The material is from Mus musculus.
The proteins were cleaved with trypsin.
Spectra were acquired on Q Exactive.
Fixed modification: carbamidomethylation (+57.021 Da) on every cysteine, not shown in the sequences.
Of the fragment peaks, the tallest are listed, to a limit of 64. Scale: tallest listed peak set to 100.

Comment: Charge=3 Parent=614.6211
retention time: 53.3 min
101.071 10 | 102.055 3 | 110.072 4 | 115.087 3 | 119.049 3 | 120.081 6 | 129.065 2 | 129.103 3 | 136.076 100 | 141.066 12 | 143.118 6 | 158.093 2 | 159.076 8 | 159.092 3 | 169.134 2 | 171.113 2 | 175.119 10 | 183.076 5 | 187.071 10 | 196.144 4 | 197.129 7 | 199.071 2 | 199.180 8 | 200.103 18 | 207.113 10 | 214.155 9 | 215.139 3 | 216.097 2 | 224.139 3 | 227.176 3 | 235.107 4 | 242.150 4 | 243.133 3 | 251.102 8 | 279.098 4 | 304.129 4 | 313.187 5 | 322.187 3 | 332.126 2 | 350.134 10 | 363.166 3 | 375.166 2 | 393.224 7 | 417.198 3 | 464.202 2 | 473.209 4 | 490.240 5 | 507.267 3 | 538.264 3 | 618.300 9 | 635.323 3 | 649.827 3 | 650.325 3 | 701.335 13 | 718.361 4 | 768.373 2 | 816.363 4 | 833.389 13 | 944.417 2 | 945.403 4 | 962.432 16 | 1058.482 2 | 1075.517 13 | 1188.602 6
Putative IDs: unassigned
Precursor neutral mass: 1840.841 Da